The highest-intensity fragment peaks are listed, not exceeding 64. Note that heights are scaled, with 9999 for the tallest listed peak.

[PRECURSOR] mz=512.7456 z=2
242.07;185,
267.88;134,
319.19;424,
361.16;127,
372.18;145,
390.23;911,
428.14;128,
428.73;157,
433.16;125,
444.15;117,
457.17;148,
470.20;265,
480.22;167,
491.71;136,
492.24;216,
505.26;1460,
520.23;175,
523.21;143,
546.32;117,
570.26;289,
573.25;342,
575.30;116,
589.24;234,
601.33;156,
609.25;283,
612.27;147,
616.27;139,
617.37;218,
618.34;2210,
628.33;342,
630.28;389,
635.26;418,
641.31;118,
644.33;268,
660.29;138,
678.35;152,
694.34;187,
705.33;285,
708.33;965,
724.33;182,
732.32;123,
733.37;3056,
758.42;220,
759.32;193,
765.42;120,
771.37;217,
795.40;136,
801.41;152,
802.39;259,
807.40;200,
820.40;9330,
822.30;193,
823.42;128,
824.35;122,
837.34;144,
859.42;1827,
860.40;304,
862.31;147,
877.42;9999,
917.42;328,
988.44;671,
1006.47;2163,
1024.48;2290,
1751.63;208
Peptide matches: {"FGSDLDAATK": "high, 99%"}
Formula: C44H69N11O17
Theoretical neutral mass: 1023.4873 Da
Share of listed intensity explained: 73%
Bonds covered: 7 of 9
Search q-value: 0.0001
Protein's organism: Periconia digitata
Neutral mass: 1023.477 Da
Cleavage: one end was not made by the enzyme
Stretches of unproven order: A8-K10
Peaks accounted for: 319.19 y3, 390.23 y4, 492.24 a5, 505.26 y5, 520.23 b5, 618.34 y6, 635.26 b6, 733.37 y7, 759.32 b8-H2O, 802.39 y8-H2O, 820.40 y8, 859.42 y9-H2O, 860.40 y9-NH3, 877.42 y9, 1024.48 precursor

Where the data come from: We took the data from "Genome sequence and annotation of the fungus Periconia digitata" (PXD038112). Sample origin: Periconia digitata. Recorded for this sample: strain: Y3 (CNCM I-4278); material: mycelium. Protease for the digest: trypsin. Run on timsTOF Pro.